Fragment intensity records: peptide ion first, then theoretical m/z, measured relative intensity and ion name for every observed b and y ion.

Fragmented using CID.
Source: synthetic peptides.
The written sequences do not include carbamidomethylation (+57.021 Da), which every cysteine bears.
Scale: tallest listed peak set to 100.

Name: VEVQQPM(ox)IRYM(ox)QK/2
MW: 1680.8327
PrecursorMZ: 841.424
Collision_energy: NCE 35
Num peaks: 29
275.1714 3 y(2)+
328.1867 5 b(3)+
422.2068 3 y(3)+
427.7313 1 y(6)++
456.2453 7 b(4)+
501.2490 2 y(7)++
549.2922 6 b(9)++
584.3038 21 b(5)+
585.2701 10 y(4)+
613.8046 7 y(9)++
677.8339 19 y(10)++
681.3566 2 b(6)+
704.3416 4 b(11)++
727.3682 94 y(11)++
741.3712 21 y(5)+
768.3709 10 b(12)++
791.8895 9 y(12)++
828.3920 2 b(7)+
854.4553 5 y(6)+
941.4761 8 b(8)+
1001.4907 2 y(7)+
1097.5771 8 b(9)+
1098.5435 100 y(8)+
1226.6021 16 y(9)+
1260.6405 6 b(10)+
1354.6606 4 y(10)+
1407.6759 8 b(11)+
1453.7290 1 y(11)+
1535.7345 2 b(12)+

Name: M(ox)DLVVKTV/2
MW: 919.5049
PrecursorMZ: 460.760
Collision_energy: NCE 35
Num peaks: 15
219.1339 28 y(2)+
263.0696 59 b(2)+
273.1865 1 y(5)++
347.2289 87 y(3)+
351.6964 1 b(6)++
376.1537 86 b(3)+
402.2202 33 b(7)++
446.2973 100 y(4)+
475.2221 58 b(4)+
545.3657 96 y(5)+
574.2905 64 b(5)+
658.4498 38 y(6)+
702.3855 22 b(6)+
773.4767 6 y(7)+
803.4332 31 b(7)+

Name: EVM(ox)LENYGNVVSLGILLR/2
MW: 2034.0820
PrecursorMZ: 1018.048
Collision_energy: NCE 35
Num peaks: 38
288.2030 3 y(2)+
376.1537 6 b(3)+
401.2871 21 y(3)+
485.3264 3 y(9)++
489.2378 6 b(4)+
514.3712 9 y(4)+
542.3478 2 y(10)++
571.3926 65 y(5)+
618.2803 9 b(5)+
652.3903 3 y(12)++
684.4767 24 y(6)+
709.4117 3 y(13)++
732.3232 6 b(6)+
771.5087 100 y(7)+
830.4750 8 y(15)++
870.5771 56 y(8)+
895.3866 26 b(7)+
903.9927 10 y(16)++
952.4081 16 b(8)+
953.5270 16 y(17)++
969.6455 25 y(9)+
1066.4509 5 b(9)+
1083.6885 13 y(10)+
1140.7100 60 y(11)+
1165.5194 23 b(10)+
1264.5878 34 b(11)+
1303.7732 24 y(12)+
1351.6199 8 b(12)+
1417.8162 28 y(13)+
1464.7039 13 b(13)+
1521.7253 5 b(14)+
1546.8588 8 y(14)+
1634.8094 12 b(15)+
1659.9429 3 y(15)+
1747.8936 2 b(16)+
1806.9783 1 y(16)+
1860.9775 5 b(17)+
1906.0466 1 y(17)+